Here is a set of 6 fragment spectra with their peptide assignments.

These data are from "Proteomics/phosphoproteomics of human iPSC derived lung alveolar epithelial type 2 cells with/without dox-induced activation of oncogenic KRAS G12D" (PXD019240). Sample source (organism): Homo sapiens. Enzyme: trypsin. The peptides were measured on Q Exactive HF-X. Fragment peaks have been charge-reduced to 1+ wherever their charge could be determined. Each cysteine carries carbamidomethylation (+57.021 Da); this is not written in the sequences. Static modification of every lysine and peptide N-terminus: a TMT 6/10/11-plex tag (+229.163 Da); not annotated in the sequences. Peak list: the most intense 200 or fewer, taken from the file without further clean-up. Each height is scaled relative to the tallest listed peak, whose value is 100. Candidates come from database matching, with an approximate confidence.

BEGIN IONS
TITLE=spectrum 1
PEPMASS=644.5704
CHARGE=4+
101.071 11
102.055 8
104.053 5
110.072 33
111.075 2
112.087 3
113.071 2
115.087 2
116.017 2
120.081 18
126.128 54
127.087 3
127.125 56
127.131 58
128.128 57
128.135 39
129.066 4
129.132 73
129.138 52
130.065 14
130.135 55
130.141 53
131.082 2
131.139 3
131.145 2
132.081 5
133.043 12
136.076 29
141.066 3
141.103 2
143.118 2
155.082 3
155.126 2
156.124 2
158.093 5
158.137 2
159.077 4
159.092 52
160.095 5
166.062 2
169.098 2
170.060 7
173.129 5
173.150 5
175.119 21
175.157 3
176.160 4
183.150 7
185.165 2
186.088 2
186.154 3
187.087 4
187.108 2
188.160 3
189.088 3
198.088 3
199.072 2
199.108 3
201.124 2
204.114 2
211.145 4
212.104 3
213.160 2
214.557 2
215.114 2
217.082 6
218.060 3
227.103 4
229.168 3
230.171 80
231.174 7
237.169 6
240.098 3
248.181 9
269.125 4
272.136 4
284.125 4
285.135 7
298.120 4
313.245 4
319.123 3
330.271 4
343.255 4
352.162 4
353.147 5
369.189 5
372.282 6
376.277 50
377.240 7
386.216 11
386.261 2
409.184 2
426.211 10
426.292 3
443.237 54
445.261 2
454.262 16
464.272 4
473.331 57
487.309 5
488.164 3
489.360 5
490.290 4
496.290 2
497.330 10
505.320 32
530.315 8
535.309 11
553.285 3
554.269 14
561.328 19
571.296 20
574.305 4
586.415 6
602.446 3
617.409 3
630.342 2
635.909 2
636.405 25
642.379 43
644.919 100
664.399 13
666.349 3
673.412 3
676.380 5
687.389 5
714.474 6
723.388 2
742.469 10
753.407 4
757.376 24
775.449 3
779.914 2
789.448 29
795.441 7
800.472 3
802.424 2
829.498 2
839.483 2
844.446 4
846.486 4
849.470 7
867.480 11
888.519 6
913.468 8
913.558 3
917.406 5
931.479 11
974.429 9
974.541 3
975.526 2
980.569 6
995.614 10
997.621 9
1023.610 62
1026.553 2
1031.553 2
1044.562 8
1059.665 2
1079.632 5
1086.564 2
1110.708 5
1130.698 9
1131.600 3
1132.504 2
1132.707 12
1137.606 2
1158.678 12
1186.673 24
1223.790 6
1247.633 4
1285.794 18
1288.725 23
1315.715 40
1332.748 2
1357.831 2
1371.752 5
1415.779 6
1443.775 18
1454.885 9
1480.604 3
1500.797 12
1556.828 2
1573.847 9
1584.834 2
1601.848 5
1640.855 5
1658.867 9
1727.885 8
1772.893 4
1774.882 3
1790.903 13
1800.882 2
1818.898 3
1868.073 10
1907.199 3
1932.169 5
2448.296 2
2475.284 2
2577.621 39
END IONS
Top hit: FSAMKYEQGTGCWQGPNR
Confidence: confident
Formula: C107[13C]8H173N29[15N]2O32S2 | Monoisotopic mass: 2574.2513 Da | Backbone bonds with an ion: 16 of 17 | Protein match: Glucosidase 2 subunit beta (PRKCSH, P14314)
Matched peaks: 101.07 imm(Q), 102.06 imm(E), 104.05 imm(M), 112.09 imm(R-17), 120.08 imm(F), 126.13 reporter, 127.13 reporter, 127.13 reporter, 128.13 reporter, 128.14 reporter, 129.13 reporter, 129.14 reporter, 130.14 reporter, 130.14 reporter, 131.14 reporter, 131.15 reporter, 133.04 imm(C(cam)), 136.08 imm(Y), 158.09 y1-17, 159.09 imm(W), 160.10 imm(W) M+1, 175.12 y1, 230.17 cleaved tag, 231.17 cleaved tag M+1, 269.13 int GPN, 272.14 y2-17, 369.19 y3-17, 377.24 b1, 386.22 y3, 426.21 y4-17, 443.24 y4, 464.27 b2, 535.31 b3, 554.27 y5-17, 571.30 y5, 666.35 b4, 757.38 y6, 917.41 y7, 974.43 y8, 995.61 a5, 1023.61 b5, 1132.50 y10, 1158.68 a6, 1186.67 b6, 1315.72 b7, 1415.78 a8, 1443.78 b8, 1500.80 b9, 1573.85 a10, 1601.85 b10, 1640.86 b11-18, 1658.87 b11, 1790.90 a12, 1800.88 b12-18, 1818.90 b12

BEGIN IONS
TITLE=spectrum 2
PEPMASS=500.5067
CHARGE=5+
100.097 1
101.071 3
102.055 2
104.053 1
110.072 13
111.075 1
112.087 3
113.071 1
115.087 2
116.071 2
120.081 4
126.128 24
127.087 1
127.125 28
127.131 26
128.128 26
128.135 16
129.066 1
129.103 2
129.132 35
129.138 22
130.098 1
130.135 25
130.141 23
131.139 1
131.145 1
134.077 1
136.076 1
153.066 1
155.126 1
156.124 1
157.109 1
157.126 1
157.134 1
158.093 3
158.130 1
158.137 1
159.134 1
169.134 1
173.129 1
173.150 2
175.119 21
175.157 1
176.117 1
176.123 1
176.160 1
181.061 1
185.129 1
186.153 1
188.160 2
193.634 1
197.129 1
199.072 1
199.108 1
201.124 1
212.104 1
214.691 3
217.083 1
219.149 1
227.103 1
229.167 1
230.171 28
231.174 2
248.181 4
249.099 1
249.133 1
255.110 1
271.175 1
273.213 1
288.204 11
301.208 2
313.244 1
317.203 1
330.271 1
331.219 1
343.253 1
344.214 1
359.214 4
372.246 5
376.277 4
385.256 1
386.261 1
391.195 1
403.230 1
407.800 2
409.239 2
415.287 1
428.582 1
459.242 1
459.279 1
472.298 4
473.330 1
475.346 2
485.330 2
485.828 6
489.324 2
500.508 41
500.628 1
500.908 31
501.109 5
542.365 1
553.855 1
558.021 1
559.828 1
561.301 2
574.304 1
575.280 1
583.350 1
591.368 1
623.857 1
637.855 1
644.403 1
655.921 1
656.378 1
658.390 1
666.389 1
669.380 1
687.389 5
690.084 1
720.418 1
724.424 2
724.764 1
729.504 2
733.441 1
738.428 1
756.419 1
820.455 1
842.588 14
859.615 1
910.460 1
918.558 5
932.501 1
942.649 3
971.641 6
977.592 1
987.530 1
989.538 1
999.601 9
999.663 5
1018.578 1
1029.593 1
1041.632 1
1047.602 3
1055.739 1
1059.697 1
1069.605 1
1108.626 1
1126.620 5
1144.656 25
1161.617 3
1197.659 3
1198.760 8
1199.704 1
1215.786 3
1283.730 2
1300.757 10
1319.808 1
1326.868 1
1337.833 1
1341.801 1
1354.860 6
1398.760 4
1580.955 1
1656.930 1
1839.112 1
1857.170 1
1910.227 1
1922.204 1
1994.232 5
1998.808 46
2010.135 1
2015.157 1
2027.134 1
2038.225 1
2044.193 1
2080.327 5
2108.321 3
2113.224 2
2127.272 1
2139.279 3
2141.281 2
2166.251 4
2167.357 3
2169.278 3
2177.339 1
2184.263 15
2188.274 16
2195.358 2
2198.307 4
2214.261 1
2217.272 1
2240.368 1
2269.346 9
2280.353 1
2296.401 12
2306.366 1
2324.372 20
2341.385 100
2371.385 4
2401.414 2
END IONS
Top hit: AALKQLDRPEKGLSER
Confidence: confident
Formula: C101[13C]12H195N28[15N]3O31 | Monoisotopic mass: 2497.4949 Da | Backbone bonds with an ion: 14 of 15 | Protein match: Chromodomain-helicase-DNA-binding protein 1 (CHD1, O14646)
Matched peaks: 101.07 imm(Q), 102.06 imm(E), 112.09 imm(R-17), 126.13 reporter, 127.13 reporter, 127.13 reporter, 128.13 reporter, 128.14 reporter, 129.13 reporter, 129.14 reporter, 130.14 reporter, 130.14 reporter, 131.14 reporter, 131.15 reporter, 157.11 y1-18, 158.09 y1-17, 175.12 y1, 176.12 y1 M+1, 230.17 cleaved tag, 231.17 cleaved tag M+1, 273.21 a1, 301.21 b1, 372.25 b2, 391.20 y3, 485.33 b3, 485.83 b5^2, 500.51 precursor^5, 542.37 b6^2, 561.30 y5, 591.37 b7-17^2, 733.44 y15^3, 756.42 y11-17^2, 820.46 y12-17^2, 842.59 b4, 918.56 y6, 1029.59 y7-18, 1047.60 y7, 1144.66 y8, 1198.76 b7, 1283.73 y9-17, 1300.76 y9, 1326.87 a8, 1337.83 b8-17, 1354.86 b8, 1398.76 y10-17, 1580.96 b10, 1656.93 y12, 2080.33 a13, 2108.32 b13, 2127.27 y14, 2167.36 a14, 2177.34 b14-18, 2195.36 b14, 2198.31 y15, 2306.37 b15-18

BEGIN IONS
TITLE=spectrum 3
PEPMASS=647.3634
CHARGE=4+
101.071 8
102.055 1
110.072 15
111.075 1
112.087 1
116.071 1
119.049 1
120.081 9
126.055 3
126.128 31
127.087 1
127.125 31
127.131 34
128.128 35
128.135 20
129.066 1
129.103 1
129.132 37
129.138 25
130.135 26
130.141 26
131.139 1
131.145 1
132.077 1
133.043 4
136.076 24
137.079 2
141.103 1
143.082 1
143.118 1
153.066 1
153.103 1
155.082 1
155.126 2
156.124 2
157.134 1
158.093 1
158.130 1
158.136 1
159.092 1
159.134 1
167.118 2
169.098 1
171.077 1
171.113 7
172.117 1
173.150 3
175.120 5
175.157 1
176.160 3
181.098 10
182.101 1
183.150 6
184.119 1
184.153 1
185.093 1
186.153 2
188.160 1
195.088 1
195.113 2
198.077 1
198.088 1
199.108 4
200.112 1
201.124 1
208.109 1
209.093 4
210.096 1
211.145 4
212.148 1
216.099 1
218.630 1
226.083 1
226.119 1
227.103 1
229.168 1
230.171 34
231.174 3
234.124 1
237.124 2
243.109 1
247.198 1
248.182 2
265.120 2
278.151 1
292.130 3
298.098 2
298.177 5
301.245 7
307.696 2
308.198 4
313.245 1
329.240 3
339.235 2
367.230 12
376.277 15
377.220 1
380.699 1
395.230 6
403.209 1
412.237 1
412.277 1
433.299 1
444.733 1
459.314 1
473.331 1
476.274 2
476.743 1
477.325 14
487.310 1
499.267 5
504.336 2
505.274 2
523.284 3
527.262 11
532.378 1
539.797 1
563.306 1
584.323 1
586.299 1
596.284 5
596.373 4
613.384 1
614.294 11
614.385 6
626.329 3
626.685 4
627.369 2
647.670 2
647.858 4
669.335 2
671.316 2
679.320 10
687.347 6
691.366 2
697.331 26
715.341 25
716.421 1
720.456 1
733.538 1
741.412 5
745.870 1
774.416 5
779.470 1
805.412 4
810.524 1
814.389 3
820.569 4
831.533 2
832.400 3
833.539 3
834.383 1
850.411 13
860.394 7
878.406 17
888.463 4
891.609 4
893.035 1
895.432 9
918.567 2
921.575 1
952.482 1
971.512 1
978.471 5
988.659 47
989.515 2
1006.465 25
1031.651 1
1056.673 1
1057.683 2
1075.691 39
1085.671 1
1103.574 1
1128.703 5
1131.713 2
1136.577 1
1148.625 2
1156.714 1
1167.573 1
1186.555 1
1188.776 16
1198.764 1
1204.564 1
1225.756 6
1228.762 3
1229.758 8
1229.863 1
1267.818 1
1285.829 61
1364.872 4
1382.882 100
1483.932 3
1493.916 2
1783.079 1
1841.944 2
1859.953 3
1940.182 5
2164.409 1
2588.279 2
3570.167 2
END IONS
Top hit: HCSTYQPTPPLSPASKK
Confidence: confident
Formula: C107[13C]12H191N26[15N]3O32S | Monoisotopic mass: 2585.4244 Da | Backbone bonds with an ion: 16 of 16 | Protein match: Sentrin-specific protease 6 (SENP6, Q9GZR1)
Matched peaks: 101.07 imm(Q), 110.07 imm(H), 111.08 imm(H) M+1, 126.13 reporter, 127.13 reporter, 127.13 reporter, 128.13 reporter, 128.14 reporter, 129.13 reporter, 129.14 reporter, 130.14 reporter, 130.14 reporter, 131.14 reporter, 131.15 reporter, 133.04 imm(C(cam)), 136.08 imm(Y), 137.08 imm(Y) M+1, 141.10 int PA-28, 167.12 int PP-28, 169.10 int PA, 171.11 int PT-28, 172.12 int PT-28 M+1, 181.10 int PT-18, 182.10 int PT-18 M+1, 183.15 int PL-28, 184.12 b1^2, 184.15 int PL-28 M+1, 185.09 int SP, 195.11 int PP, 199.11 int PT, 200.11 int PT M+1, 201.12 int LS, 211.15 int PL, 212.15 int PL M+1, 226.12 int QP, 230.17 cleaved tag, 231.17 cleaved tag M+1, 237.12 int TY-28, 265.12 int TY, 292.13 int YQ, 298.18 int PLS, 308.20 int PPL, 339.24 a1, 367.23 b1, 376.28 y1, 395.23 int PPLS, 499.27 a2, 527.26 b2, 586.30 a3, 596.28 b3-18, 614.29 b3, 687.35 a4, 697.33 b4-18, 715.34 b4, 733.54 y2, 820.57 y3, 850.41 a5, 860.39 b5-18, 878.41 b5, 891.61 y4, 978.47 a6, 988.66 y5, 1006.47 b6, 1057.68 y6-18, 1075.69 y6, 1186.56 b8-18, 1188.78 y7, 1204.56 b8, 1267.82 y8-18, 1285.83 y8, 1364.87 y9-18, 1382.88 y9, 1483.93 y10

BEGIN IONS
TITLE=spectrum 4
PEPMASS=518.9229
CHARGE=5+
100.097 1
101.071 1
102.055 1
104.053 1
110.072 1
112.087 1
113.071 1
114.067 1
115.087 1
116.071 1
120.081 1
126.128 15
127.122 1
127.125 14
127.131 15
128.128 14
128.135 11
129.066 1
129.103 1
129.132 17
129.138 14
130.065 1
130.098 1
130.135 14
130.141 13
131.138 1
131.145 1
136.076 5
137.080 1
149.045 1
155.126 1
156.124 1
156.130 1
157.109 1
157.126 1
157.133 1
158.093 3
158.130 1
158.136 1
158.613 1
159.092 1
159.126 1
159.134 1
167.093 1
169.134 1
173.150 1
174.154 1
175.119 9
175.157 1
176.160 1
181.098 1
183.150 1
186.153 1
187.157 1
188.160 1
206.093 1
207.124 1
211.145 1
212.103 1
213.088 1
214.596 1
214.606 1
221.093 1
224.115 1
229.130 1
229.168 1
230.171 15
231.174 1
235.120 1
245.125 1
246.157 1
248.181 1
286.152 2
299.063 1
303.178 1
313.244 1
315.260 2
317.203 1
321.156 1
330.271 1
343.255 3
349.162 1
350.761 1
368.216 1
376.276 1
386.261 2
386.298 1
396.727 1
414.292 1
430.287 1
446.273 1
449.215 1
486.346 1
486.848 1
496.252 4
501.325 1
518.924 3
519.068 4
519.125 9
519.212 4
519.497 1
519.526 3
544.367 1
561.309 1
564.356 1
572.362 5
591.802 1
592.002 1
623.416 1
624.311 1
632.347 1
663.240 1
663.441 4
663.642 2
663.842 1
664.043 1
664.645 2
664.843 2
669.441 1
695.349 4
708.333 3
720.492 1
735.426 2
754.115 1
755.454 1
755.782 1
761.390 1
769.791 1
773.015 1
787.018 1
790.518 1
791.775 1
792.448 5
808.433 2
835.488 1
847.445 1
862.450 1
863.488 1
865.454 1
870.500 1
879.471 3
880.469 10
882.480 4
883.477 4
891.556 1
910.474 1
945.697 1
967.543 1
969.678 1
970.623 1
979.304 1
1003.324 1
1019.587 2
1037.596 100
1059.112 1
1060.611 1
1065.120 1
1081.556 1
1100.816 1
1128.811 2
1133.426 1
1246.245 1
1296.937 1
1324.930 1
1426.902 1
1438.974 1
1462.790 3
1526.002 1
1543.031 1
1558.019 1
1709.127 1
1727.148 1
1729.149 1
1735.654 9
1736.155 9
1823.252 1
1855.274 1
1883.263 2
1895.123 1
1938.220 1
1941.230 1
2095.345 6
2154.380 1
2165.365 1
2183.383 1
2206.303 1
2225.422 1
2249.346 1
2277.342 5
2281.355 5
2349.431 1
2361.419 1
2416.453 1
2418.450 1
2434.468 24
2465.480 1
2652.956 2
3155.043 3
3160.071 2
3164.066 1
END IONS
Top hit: IKAKPVNSKPDSAYR
Confidence: probable
Formula: C106[13C]16H204N26[15N]4O30 | Monoisotopic mass: 2589.5778 Da | Backbone bonds with an ion: 9 of 14 | Protein match: Fatty acid CoA ligase Acsl3 (ACSL3, O95573)
Matched peaks: 112.09 imm(R-17), 126.13 reporter, 127.12 reporter, 127.13 reporter, 127.13 reporter, 128.13 reporter, 128.14 reporter, 129.13 reporter, 129.14 reporter, 130.14 reporter, 130.14 reporter, 131.14 reporter, 131.15 reporter, 136.08 imm(Y), 137.08 imm(Y) M+1, 157.11 y1-18, 158.09 y1-17, 175.12 y1, 230.17 cleaved tag, 231.17 cleaved tag M+1, 315.26 a1, 321.16 y2-17, 343.26 b1, 350.76 b2^2, 496.25 y4, 518.92 precursor^5, 708.33 y6, 1100.82 a4, 1128.81 b4, 1296.94 a6, 1324.93 b6, 1438.97 b7, 1462.79 y11, 1526.00 b8, 1855.27 a9, 1883.26 b9, 2095.35 b11, 2165.37 b12-17

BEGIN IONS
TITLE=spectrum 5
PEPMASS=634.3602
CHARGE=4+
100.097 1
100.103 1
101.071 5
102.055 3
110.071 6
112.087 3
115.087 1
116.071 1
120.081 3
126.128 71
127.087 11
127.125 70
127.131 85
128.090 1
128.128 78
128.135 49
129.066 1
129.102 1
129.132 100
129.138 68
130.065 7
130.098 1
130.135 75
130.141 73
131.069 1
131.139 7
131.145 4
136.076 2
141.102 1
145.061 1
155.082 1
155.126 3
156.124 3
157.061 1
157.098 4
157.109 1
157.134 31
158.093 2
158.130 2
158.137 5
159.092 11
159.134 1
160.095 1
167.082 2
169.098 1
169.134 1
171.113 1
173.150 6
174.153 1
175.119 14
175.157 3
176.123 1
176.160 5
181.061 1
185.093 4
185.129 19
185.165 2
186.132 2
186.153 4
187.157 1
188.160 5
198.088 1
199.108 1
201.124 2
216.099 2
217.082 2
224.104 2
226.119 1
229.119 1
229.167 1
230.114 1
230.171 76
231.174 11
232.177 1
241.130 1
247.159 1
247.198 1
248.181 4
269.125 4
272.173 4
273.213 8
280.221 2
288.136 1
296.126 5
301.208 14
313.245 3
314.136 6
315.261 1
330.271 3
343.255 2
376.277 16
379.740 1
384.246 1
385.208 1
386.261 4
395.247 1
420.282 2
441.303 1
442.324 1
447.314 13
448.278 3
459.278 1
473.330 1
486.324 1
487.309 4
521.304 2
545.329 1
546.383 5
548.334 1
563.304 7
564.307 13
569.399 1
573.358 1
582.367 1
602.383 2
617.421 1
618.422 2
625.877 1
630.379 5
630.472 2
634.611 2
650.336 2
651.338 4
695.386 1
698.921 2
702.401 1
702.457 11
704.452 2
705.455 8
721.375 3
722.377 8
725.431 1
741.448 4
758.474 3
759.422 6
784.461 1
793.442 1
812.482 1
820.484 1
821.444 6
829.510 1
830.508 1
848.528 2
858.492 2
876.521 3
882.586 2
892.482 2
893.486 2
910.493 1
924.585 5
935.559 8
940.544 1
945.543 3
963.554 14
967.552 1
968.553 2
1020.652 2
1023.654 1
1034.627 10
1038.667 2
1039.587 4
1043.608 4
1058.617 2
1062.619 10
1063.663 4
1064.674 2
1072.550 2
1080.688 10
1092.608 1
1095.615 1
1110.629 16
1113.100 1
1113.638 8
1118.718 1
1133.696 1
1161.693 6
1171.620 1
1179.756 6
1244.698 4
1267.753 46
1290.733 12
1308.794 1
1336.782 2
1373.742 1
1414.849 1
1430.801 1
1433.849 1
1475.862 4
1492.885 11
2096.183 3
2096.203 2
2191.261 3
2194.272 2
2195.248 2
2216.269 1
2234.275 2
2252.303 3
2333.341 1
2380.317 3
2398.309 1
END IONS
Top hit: KDSSSVVEWTQAPKER
Confidence: confident
Formula: C103[13C]12H187N26[15N]3O34 | Monoisotopic mass: 2533.4109 Da | Backbone bonds with an ion: 11 of 15 | Protein match: TBC1 domain family member 15 (TBC1D15, Q8TC07)
Matched peaks: 101.07 imm(Q), 102.06 imm(E), 112.09 imm(R-17), 126.13 reporter, 127.13 reporter, 127.13 reporter, 128.13 reporter, 128.14 reporter, 129.13 reporter, 129.14 reporter, 130.14 reporter, 130.14 reporter, 131.14 reporter, 131.15 reporter, 157.11 y1-18, 158.09 y1-17, 159.09 imm(W), 160.10 imm(W) M+1, 175.12 y1, 176.12 y1 M+1, 230.17 cleaved tag, 231.17 cleaved tag M+1, 232.18 cleaved tag M+2, 379.74 y4^2, 395.25 b3^2, 521.30 y7-17^2, 702.46 b2, 741.45 y4-17, 758.47 y4, 812.48 y5-17, 821.44 y12-17^2, 829.51 y5, 830.51 y5 M+1, 848.53 a4, 876.52 b4, 935.56 a5, 940.54 y6-17, 945.54 b5-18, 963.55 b5, 1034.63 a6, 1058.62 y7, 1062.62 b6, 1133.70 a7, 1161.69 b7, 1244.70 y8, 1290.73 b8, 1373.74 y9

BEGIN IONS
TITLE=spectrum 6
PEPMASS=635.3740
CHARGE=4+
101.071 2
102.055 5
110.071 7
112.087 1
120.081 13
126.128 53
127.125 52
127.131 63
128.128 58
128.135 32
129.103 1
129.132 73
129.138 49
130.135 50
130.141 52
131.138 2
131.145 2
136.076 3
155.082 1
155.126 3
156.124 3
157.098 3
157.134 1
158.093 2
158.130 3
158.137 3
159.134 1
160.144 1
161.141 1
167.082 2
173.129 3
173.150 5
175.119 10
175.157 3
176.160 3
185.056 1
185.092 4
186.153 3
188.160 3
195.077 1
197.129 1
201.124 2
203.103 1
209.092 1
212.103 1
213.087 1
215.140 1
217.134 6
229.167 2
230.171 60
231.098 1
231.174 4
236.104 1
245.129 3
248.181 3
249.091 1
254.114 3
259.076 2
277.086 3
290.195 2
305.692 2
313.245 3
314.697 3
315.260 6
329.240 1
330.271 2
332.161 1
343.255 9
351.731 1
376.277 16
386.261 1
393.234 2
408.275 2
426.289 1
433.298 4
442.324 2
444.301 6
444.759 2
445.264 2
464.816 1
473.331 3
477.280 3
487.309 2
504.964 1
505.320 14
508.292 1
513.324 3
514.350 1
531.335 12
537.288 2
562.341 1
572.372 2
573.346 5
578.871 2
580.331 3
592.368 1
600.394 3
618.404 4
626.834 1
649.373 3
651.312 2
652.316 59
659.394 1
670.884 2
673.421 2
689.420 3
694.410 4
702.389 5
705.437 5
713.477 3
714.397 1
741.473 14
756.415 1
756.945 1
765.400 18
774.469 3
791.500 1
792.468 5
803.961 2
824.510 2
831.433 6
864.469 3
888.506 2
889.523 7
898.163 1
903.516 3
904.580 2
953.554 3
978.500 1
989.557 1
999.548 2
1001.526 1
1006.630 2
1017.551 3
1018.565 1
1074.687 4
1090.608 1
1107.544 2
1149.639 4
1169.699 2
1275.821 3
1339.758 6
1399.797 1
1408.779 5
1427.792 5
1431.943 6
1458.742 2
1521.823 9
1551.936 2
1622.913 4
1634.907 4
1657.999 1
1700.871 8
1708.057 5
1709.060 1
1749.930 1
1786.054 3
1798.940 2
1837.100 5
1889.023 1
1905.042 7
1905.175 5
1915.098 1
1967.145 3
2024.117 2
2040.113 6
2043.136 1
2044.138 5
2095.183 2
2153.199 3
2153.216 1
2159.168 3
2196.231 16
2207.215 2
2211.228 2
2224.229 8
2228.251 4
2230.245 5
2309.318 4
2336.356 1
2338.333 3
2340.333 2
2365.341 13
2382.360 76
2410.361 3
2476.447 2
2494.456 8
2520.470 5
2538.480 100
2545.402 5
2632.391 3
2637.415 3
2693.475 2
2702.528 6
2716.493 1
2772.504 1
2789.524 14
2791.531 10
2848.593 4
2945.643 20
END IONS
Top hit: ITEEEFEKGLLTTGKR
Confidence: probable
Formula: C105[13C]12H195N24[15N]3O34 | Monoisotopic mass: 2537.4673 Da | Backbone bonds with an ion: 12 of 15 | Protein match: ATP-dependent RNA helicase DDX55 (DDX55, Q8NHQ9)
Matched peaks: 102.06 imm(E), 112.09 imm(R-17), 120.08 imm(F), 126.13 reporter, 127.13 reporter, 127.13 reporter, 128.13 reporter, 128.14 reporter, 129.13 reporter, 129.14 reporter, 130.14 reporter, 130.14 reporter, 131.14 reporter, 131.15 reporter, 158.09 y1-17, 175.12 y1, 230.17 cleaved tag, 231.17 cleaved tag M+1, 315.26 a1, 343.26 b1, 426.29 b2-18, 444.30 b2, 572.37 y3-17, 573.35 b3, 673.42 y4-17, 702.39 b4, 774.47 y5-17, 791.50 y5, 831.43 b5, 904.58 y6, 978.50 b6, 1074.69 y8, 1107.54 b7, 1431.94 y9, 1521.82 b9, 1634.91 b10, 1708.06 y11, 1709.06 y11 M+1, 1837.10 y12, 2095.18 y14, 2196.23 y15, 2538.48 precursor